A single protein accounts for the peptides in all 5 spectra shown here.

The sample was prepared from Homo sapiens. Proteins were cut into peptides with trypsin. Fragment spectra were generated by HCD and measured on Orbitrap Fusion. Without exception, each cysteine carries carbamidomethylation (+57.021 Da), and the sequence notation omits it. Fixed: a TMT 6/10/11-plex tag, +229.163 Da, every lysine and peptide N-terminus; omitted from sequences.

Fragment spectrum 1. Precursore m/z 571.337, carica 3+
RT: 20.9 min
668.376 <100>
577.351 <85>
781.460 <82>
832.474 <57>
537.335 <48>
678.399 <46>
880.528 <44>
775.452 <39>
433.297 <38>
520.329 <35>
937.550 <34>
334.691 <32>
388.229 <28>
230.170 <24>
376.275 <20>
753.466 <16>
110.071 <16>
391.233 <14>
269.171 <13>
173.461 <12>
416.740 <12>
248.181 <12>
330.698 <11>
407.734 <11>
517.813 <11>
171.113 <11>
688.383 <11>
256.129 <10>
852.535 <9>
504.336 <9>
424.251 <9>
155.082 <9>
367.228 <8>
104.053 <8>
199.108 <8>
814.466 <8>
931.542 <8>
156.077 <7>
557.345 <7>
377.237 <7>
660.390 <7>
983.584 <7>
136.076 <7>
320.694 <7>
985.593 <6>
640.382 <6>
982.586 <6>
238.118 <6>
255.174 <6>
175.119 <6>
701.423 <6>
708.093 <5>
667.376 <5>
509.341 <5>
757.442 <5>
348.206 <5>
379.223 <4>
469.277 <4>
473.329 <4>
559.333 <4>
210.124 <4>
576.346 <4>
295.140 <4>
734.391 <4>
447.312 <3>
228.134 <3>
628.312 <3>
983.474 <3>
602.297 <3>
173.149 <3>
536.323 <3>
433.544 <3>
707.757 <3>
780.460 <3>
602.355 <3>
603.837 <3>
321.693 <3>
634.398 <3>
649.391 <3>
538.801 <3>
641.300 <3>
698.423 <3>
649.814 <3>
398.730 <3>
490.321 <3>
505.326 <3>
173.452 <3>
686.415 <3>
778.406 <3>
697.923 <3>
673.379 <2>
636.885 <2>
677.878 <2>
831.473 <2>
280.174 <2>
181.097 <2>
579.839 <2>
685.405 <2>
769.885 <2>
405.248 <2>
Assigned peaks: y1 +K 376.275; y2 +G 433.297; y3 +S 520.329; y4 +G 577.351; y5 +T 678.399; y6 +P 775.452; y6++ 388.229; y7 +G 832.474; y7++ 416.740; y8 +V 931.542; b1 +H 367.228; b2 +G 424.251; b3 +L 537.335; b3++ 269.171; b4 +M 668.376; b4++ 334.691; b5 +L 781.460; b5++ 391.233; b6 +V 880.528; b7 +G 937.550; b7++ 469.277; y4-H2O++ 280.174; y5-H2O 660.390; y5-H2O++ 330.698; y6-H2O 757.442; y6-H2O++ 379.223; y7-H2O 814.466; y7-H2O++ 407.734; a3 509.341; a4 640.382; a5 753.466; a6 852.535; int GP 155.082; int GL 171.113; int PT-H2O 181.097; int PT 199.108; int GPT-H2O 238.118; int GPT 256.129; imm M 104.053; imm H 110.071; intact tag 230.170
Best match: HGLMLVGPTGSGK (prob. 0.99)

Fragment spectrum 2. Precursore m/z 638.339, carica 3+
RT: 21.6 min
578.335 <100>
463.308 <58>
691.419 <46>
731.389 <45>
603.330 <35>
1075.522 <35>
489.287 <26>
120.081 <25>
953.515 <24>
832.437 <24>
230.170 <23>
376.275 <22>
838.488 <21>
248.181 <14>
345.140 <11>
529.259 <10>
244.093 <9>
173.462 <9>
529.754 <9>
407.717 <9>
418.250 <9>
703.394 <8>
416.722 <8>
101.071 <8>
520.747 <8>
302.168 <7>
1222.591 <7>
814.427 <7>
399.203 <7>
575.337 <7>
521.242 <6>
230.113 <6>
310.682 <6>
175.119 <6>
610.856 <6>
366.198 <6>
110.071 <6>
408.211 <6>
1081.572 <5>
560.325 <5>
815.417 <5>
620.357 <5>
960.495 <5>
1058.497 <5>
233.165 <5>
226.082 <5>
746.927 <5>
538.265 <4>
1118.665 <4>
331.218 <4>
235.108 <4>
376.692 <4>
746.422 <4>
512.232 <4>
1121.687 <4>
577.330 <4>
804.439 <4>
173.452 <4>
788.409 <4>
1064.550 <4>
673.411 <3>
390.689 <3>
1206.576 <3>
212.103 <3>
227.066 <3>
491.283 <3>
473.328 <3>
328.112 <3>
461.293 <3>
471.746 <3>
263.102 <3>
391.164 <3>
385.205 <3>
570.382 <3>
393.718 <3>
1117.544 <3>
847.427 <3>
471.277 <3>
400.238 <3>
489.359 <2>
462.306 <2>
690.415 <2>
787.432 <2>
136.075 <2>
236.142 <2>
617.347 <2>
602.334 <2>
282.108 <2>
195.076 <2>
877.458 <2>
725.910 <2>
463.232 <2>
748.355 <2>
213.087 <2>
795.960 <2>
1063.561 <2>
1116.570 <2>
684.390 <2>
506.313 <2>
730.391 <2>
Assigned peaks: y1 +K 376.275; y2 +S 463.308; y3 +D 578.335; y4 +I 691.419; y5 +F 838.488; y6 +D 953.515; y7 +Q 1081.572; b1 +T 331.218; b2 +S 418.250; b3 +A 489.287; b4 +N 603.330; b5 +Q 731.389; b6 +T 832.437; b7 +Q 960.495; b8 +D 1075.522; b9 +F 1222.591; y3-H2O 560.325; y4-H2O 673.411; y7-H2O 1063.561; y7-NH3 1064.550; b2-H2O 400.238; b3-H2O 471.277; b6-H2O 814.427; b6-NH3 815.417; b8-NH3 1058.497; a3 461.293; a4 575.337; a5 703.394; a6 804.439; int QT-H2O 212.103; int QT 230.113; int DF-CO 235.108; int QD 244.093; int DF 263.102; int TQD 345.140; int QDF 391.164; imm Q 101.071; imm F 120.081; intact tag 230.170
Best match: TSANQTQDFIDSK (prob. 0.99)

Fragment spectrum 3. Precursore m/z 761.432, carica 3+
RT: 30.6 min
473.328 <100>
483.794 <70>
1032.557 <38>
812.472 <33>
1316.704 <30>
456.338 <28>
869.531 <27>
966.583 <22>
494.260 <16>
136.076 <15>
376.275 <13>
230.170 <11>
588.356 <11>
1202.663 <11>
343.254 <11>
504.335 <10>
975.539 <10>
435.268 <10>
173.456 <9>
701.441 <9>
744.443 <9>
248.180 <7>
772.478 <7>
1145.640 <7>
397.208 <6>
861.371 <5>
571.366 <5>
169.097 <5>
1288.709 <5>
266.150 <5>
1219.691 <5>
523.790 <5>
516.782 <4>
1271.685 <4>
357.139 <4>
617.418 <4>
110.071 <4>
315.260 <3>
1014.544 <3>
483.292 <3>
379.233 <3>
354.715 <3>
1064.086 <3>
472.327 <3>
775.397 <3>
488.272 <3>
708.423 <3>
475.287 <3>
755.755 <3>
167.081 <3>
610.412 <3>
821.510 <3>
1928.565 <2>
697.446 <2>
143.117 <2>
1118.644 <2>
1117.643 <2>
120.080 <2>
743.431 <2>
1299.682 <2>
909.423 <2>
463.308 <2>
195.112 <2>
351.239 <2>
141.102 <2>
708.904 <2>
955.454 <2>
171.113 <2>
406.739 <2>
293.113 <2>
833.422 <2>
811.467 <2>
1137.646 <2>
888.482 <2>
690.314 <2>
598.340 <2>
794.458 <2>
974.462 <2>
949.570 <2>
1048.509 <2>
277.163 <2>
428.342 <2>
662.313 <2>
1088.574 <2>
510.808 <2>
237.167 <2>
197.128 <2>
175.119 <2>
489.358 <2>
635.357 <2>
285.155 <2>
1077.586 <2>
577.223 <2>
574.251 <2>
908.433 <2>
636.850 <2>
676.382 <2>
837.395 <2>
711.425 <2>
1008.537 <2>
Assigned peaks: y1 +K 376.275; y2 +P 473.328; y2++ 237.167; y3 +D 588.356; y4 +L 701.441; y5 +A 772.478; y6 +P 869.531; y6++ 435.268; y7 +P 966.583; y7++ 483.794; y9 +GN 1137.646; b1 +I 343.254; b2 +L 456.338; b4 +PG 610.412; b5 +S 697.446; b6 +D 812.472; b7 +Y 975.539; b8 +G 1032.557; b9 +L 1145.640; b10 +G 1202.663; b11 +N 1316.704; b6-H2O 794.458; b8-H2O 1014.544; b11-NH3 1299.682; a1 315.260; a2 428.342; a9 1117.643; a11 1288.709; parent-NH3+++ 755.755; int PA-CO 141.102; int GL-CO 143.117; int PA 169.097; int GL 171.113; int PP 195.112; int PPA 266.150; int LGN 285.155; int PGSD 357.139; int PPAL 379.233; int PALD 397.208; int PPALD 494.260; int PGSDYG 577.223; imm Y 136.076; intact tag 230.170; a9 M+1 1118.644
Best match: ILPGSDYGLGNPPALDPK (prob. 0.99)

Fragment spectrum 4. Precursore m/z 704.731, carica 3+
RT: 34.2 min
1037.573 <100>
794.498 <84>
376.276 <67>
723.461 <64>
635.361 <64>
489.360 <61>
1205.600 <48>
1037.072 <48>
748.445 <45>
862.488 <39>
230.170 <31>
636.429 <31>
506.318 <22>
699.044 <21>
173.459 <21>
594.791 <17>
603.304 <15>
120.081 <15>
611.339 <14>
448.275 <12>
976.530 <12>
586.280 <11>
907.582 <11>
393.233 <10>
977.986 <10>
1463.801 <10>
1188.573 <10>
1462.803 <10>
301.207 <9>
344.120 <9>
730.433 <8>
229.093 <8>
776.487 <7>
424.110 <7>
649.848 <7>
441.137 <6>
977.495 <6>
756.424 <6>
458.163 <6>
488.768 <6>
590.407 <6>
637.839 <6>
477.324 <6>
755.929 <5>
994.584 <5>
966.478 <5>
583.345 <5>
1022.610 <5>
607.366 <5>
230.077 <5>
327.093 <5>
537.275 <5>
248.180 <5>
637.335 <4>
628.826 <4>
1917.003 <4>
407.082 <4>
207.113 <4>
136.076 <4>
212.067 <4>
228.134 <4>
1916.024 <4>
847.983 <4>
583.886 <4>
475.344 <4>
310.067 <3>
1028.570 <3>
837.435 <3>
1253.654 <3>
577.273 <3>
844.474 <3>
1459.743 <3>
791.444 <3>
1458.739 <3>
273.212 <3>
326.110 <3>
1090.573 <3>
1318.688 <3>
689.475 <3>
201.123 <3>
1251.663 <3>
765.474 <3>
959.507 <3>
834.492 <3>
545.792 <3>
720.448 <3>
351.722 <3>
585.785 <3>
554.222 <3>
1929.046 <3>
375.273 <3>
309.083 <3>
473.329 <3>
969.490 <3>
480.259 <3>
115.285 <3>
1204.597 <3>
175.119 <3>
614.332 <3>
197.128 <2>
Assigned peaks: y1 +K 376.276; y2 +L 489.360; y3 +F 636.429; y4 +S 723.461; y5 +A 794.498; y6 +I 907.582; y7 +D 1022.610; b1 +Y 393.233; b2 +L 506.318; b3 +E 635.361; b4 +L 748.445; b5 +N 862.488; b6 +N 976.530; b7 +N 1090.573; b8 +D 1205.600; b9 +I 1318.688; y5-H2O 776.487; b4-H2O 730.433; b5-H2O 844.474; b6-NH3 959.507; b8-NH3 1188.573; b11-H2O 1458.739; a3 607.366; a4 720.448; a5 834.492; int LN 228.134; int NN 229.093; int ND 230.077; int NND 344.120; int NNND 458.163; imm F 120.081; imm Y 136.076; intact tag 230.170; b11-H2O M+1 1459.743
Best match: YLELNNNDIASFLK (prob. 0.99)

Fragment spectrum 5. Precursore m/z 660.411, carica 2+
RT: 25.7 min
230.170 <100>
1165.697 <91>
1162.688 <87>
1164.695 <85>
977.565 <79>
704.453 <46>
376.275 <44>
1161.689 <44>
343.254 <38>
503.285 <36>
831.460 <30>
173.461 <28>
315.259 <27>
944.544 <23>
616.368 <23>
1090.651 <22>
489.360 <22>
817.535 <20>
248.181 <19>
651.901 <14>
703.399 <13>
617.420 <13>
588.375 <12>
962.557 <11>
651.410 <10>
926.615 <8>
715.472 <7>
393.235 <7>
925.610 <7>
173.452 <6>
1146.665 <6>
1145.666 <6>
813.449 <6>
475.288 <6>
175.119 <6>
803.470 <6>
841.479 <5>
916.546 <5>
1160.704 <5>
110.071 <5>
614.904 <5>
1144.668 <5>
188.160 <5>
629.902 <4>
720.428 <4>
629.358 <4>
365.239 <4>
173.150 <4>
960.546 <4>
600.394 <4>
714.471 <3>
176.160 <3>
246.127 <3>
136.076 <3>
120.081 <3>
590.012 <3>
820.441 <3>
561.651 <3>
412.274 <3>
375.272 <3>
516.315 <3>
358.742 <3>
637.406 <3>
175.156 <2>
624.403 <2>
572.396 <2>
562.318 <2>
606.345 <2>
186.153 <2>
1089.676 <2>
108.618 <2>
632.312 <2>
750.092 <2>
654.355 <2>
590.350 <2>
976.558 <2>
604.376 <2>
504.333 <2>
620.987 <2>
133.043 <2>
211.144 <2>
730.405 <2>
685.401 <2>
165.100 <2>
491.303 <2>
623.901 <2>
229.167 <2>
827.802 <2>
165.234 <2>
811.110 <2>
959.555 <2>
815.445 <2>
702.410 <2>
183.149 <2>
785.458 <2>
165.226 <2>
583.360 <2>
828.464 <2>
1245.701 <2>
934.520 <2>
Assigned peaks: y1 +K 376.275; y2 +L 489.360; y3 +Q 617.420; y4 +S 704.453; y5 +I 817.535; y6 +C 977.565; b1 +I 343.254; b2 +C 503.285; b3 +I 616.368; b4 +S 703.399; b5 +Q 831.460; b6 +L 944.544; y3-NH3 600.394; y6-H2O 959.555; y6-NH3 960.546; b5-H2O 813.449; a1 315.259; a2 475.288; a3 588.375; a5 803.470; a6 916.546; parent-H2O++ 651.410; parent-NH3++ 651.901; imm C(cam) 133.043; intact tag 230.170
Best match: ICISQLK (prob. 0.99)

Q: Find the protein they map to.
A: Dynein axonemal heavy chain 1 (DNAH1, Q9P2D7).